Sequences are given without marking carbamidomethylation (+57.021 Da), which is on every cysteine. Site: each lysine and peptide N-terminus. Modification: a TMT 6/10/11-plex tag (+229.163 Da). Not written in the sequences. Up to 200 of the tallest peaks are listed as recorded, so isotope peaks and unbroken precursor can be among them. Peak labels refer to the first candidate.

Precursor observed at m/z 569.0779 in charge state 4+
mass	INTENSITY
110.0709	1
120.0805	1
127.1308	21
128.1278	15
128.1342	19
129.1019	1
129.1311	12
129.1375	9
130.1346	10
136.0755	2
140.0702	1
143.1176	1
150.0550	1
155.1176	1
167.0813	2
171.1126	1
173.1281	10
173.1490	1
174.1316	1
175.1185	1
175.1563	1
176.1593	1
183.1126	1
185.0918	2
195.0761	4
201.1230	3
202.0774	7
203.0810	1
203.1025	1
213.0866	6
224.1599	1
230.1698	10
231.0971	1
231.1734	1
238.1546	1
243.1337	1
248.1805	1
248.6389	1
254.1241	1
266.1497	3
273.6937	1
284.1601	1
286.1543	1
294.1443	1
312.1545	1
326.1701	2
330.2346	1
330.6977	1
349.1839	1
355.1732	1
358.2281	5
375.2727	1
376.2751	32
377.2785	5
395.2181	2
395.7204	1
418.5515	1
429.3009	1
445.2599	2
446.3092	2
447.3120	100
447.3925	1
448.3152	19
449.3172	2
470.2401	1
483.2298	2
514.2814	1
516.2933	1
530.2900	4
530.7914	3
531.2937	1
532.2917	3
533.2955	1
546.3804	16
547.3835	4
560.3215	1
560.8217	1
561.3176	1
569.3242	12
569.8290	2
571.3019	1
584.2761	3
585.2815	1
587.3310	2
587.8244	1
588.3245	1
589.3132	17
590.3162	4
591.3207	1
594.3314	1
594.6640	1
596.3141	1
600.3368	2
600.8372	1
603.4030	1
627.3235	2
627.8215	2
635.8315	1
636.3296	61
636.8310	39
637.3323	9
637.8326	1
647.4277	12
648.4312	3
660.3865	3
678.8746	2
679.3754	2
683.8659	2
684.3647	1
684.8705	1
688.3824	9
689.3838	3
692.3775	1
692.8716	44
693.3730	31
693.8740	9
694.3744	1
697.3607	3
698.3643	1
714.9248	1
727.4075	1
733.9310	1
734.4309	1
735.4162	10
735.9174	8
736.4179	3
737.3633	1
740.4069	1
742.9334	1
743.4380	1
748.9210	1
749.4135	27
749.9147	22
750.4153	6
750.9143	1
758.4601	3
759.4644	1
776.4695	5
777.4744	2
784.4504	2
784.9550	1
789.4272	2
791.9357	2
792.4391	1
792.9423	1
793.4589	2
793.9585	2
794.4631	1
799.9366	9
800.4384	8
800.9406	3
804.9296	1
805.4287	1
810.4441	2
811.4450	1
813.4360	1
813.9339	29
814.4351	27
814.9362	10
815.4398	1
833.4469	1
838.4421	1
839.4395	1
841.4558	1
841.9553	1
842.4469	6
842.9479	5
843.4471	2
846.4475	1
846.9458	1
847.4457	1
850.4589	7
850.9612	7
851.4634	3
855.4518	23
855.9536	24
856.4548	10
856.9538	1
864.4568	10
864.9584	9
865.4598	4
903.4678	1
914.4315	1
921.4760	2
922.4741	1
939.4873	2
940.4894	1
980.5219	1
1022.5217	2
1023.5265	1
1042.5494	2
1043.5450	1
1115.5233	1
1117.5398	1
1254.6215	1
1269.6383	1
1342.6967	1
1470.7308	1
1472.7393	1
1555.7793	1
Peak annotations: 376.2751 y(1) +K, 447.3120 y(2) +A, 224.1599 y(2)++, 546.3804 y(3) +V, 273.6937 y(3)++, 647.4277 y(4) +T, 776.4695 y(5) +E, 742.9334 y(12)++, 793.4589 y(13)++ +T, 358.2281 b(1) +Q, 445.2599 b(2) +S, 532.2917 b(3) +S, 589.3132 b(4) +G, 688.3824 b(5) +V, 789.4272 b(6) +T, 846.4475 b(7) +G, 903.4678 b(8) +G, 530.2900 b(9)++ +R, 636.3296 b(11)++ +PD, 692.8716 b(12)++ +L, 749.4135 b(13)++ +I, 813.9339 b(14)++ +E, 864.4568 b(15)++ +T, 429.3009 y(2)-H2O, 758.4601 y(5)-H2O, 733.9310 y(12)-H2O++, 784.4504 y(13)-H2O++, 514.2814 b(3)-H2O, 571.3019 b(4)-H2O, 1042.5494 b(9)-NH3, 1254.6215 b(11)-NH3, 627.3235 b(11)-H2O++, 627.8215 b(11)-NH3++, 683.8659 b(12)-H2O++, 740.4069 b(13)-H2O++, 804.9296 b(14)-H2O++, 855.4518 b(15)-H2O++, 330.2346 a(1), 561.3176 a(4), 660.3865 a(5), 143.1176 internal VA-CO, 171.1126 internal VA, 173.1281 internal VT-CO, 183.1126 internal VT-H2O, 185.0918 internal PD-CO, 201.1230 internal VT, 203.1025 internal ET-CO, 213.0866 internal PD, 231.0971 internal ET, 243.1337 internal IE, 326.1701 internal PDL, 230.1698 tag ion, 127.1308 reporter, 128.1278 reporter, 128.1342 reporter, 129.1311 reporter, 129.1375 reporter, 130.1346 reporter, 174.1316 internal VT-CO iso1, 231.1734 tag ion iso1, 377.2785 y(1) iso1, 448.3152 y(2) iso1, 449.3172 y(2) iso2, 530.7914 b(9)++ iso1, 531.2937 b(9)++ iso2, 533.2955 b(3) iso1, 547.3835 y(3) iso1, 590.3162 b(4) iso1, 591.3207 b(4) iso2, 636.8310 b(11)++ iso1, 637.3323 b(11)++ iso2, 637.8326 b(11)++ iso3, 648.4312 y(4) iso1, 684.3647 b(12)-H2O++ iso1, 684.8705 b(12)-H2O++ iso2, 689.3838 b(5) iso1, 693.3730 b(12)++ iso1, 693.8740 b(12)++ iso2, 694.3744 b(12)++ iso3, 734.4309 y(12)-H2O++ iso1, 743.4380 y(12)++ iso1, 749.9147 b(13)++ iso1, 750.4153 b(13)++ iso2, 750.9143 b(13)++ iso3, 759.4644 y(5)-H2O iso1, 777.4744 y(5) iso1, 784.9550 y(13)-H2O++ iso1, 793.9585 y(13)++ iso1, 794.4631 y(13)++ iso2, 805.4287 b(14)-H2O++ iso1, 814.4351 b(14)++ iso1, 814.9362 b(14)++ iso2, 815.4398 b(14)++ iso3, 847.4457 b(7) iso1, 855.9536 b(15)-H2O++ iso1, 856.4548 b(15)-H2O++ iso2, 856.9538 b(15)-H2O++ iso3, 864.9584 b(15)++ iso1, 865.4598 b(15)++ iso2, 1043.5450 b(9)-NH3 iso1
Top candidate: QSSGVTGGRPDLIETVAK (very high, 99%)
Molecular formula: C92[13C]8H171N25[15N]2O32
Calculated monoisotopic mass: 2272.2793 Da
Cleavages seen: 16 of 17
Order not fixed by the main ion series: P10-D11

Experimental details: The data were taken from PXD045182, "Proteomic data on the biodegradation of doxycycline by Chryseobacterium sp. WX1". Sample origin: Chryseobacterium sp. P567. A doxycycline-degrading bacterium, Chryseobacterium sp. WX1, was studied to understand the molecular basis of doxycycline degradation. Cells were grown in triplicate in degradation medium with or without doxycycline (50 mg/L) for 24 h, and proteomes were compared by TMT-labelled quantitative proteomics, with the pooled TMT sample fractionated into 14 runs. Peptides were generated by digestion with trypsin. Measured on Orbitrap Exploris 480 (HCD).